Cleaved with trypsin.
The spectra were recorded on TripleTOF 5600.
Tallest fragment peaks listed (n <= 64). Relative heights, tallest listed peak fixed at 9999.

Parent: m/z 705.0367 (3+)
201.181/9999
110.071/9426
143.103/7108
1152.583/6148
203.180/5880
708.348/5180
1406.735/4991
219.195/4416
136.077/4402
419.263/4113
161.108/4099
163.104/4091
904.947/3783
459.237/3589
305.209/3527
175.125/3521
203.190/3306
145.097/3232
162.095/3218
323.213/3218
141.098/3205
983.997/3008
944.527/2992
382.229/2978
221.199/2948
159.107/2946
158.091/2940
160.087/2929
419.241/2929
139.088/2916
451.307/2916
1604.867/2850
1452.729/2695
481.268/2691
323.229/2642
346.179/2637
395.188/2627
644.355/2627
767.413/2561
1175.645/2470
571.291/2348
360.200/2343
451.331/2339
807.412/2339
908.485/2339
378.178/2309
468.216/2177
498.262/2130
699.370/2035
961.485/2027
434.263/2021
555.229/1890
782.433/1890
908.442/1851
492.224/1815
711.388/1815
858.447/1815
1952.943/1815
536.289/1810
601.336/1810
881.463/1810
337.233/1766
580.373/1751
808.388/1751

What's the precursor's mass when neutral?
The m/z less the proton mass (1.00728), all multiplied by 3, is 2112.088 Da.

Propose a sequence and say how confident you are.
[+304.2054]-NIEGSRPFTVQANYGR
Assignment confidence: 99%

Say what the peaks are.
1152.583 y10, 708.348 y6, 136.077 imm(Y), 419.263 b1, 944.527 b6-NH3, 158.091 y1-NH3, 1604.867 b12, 1452.729 y13, 481.268 b6 2+, 644.355 b3-NH3, 767.413 b11 2+, 807.412 y7, 378.178 y3-NH3, 699.370 prec-NH3 3+, 961.485 b15-NH3 2+, 908.442 y8, 492.224 y4-NH3